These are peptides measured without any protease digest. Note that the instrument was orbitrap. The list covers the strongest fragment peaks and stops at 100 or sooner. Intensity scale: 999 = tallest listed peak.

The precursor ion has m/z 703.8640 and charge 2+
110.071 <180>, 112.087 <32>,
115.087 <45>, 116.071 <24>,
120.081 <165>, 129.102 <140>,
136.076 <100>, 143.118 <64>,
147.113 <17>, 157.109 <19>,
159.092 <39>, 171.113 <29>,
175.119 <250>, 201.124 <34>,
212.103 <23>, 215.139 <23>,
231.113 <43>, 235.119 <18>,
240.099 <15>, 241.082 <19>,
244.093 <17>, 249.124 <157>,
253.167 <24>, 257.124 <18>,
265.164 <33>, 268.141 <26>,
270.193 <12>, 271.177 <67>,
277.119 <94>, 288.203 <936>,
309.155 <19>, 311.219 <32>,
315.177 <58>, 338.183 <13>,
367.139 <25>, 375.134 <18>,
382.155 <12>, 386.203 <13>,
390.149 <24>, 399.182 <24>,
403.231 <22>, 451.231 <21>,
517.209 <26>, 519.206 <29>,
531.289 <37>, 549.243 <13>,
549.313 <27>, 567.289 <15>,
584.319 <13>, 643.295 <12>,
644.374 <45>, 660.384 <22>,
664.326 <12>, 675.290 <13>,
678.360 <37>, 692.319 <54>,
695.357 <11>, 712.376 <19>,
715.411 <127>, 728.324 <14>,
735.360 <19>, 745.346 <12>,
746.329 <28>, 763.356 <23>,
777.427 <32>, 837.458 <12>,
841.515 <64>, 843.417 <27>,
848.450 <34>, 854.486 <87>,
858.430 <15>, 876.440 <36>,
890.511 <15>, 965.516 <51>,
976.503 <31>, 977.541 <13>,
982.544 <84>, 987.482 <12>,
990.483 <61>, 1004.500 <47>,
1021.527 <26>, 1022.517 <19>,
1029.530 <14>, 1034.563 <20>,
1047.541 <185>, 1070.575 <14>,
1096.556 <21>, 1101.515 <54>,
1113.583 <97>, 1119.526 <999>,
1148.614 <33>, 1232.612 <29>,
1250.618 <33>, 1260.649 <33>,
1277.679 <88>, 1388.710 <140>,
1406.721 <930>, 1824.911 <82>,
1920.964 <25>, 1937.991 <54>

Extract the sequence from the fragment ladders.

The precursor sits at m/z 703.8640 with charge 2+, so the neutral mass is 1405.713 Da.

Reading from the C-terminal end, the y series starts at water plus a proton (19.018):
y1 175.119: +156.101 = R
y2 288.203: +113.084 = L/I
y3 403.231: +115.028 = D
y4 531.289: +128.058 = Q
y5 644.374: +113.085 = L/I
y6 715.411: +71.037 = A
y(n) 1277.679: +562.268 = an unresolved gap
Delta mass, final y ion to intact peptide (MH+): 129.04 = E

Reading from the N-terminal end, the b series starts at a proton (1.007):
b2 277.119: +276.112 = a gap that may be E + F (this step gives no order)
b(n) 692.319: +415.200 = an unresolved gap
b(n) 763.356: +71.037 = A
b(n) 876.440: +113.084 = L/I
b(n) 1004.500: +128.060 = Q
b(n) 1119.526: +115.026 = D
b(n) 1232.612: +113.086 = L/I
Beyond the last b ion, up to the whole peptide (MH+, less water): 156.10 = R

The complement of y 1277.679 lies 147.07 from b 277.119: F

So far the sequence reads EF[415.200]ALQDLR, with masses in place of the unread parts. L is written for L/I.

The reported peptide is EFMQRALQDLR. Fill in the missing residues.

MQR weighs 415.200, for the gap of 415.200.
The whole peptide comes to 1405.714 Da, against 1405.713 measured.

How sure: 99%
What each peak is:
112.087	Imm-R-NH3
120.081	Imm-F
157.109	y1-H2O
175.119	y1
244.093	int QD
249.124	a2
270.193	y2-H2O
271.177	y2-NH3
277.119	b2
288.203	y2
386.203	y3-NH3
390.149	b3-H2O
403.231	y3
531.289	y4
644.374	y5
664.326	a5
675.290	b5-NH3
692.319	b5
695.357	parent-NH3^2
715.411	y6
735.360	a6
745.346	b6-H2O
746.329	b6-NH3
763.356	b6
848.450	a7
854.486	y7-NH3
858.430	b7-H2O
876.440	b7
976.503	a8
982.544	y8-NH3
987.482	b8-NH3
1004.500	b8
1101.515	b9-H2O
1113.583	y9-NH3
1119.526	b9
1232.612	b10
1260.649	y10-NH3
1277.679	y10
1406.721	parent